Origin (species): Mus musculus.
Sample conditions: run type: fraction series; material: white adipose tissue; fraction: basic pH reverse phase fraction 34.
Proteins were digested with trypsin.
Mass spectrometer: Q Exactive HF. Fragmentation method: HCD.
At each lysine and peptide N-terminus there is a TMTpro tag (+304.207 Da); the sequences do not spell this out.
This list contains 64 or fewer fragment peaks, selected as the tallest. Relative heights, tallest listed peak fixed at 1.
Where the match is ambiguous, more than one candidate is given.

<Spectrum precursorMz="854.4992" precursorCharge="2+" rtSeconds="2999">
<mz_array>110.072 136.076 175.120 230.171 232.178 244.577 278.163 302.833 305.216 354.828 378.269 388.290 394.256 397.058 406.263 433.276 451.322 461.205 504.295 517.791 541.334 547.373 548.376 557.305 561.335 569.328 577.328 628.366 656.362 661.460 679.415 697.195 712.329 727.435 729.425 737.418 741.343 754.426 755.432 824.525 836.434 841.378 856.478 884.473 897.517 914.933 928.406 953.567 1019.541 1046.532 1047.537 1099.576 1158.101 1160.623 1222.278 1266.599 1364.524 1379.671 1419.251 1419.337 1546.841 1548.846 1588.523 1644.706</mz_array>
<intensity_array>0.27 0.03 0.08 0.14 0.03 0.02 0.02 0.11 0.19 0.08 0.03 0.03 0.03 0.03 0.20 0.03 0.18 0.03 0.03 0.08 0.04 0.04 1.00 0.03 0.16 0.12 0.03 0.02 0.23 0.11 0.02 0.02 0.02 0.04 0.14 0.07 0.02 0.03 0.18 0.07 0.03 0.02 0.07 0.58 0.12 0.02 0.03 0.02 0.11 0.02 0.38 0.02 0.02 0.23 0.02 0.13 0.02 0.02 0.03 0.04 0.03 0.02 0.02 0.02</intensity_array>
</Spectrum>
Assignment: TYSVEYLPK 0.99
Modified residues: only the fixed ones | Chemical formula: C68[13C]14H128N12[15N]4O22 | Theoretical neutral mass: 1706.9740 Da | Intensity explained: 67% | Backbone bonds with an ion: 8 of 8 | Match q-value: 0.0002 | From protein: Filamin-B (Flnb, Q80X90) | Residues: 314-322 | Precursor neutral mass: 1706.984 Da
Matched peaks: {"451.322": "y(1)", "548.376": "y(2)", "661.460": "y(3)", "824.525": "y(4)", "953.567": "y(5)", "406.263": "b(1)", "569.328": "b(2)", "656.362": "b(3)", "755.432": "b(4)", "884.473": "b(5)", "1047.537": "b(6)", "1160.623": "b(7)", "561.335": "y(7)-H2O++", "737.418": "b(4)-H2O", "378.269": "a(1)", "541.334": "a(2)", "628.366": "a(3)", "727.435": "a(4)", "856.478": "a(5)", "1019.541": "a(6)", "136.076": "immonium Y", "305.216": "tag ion"}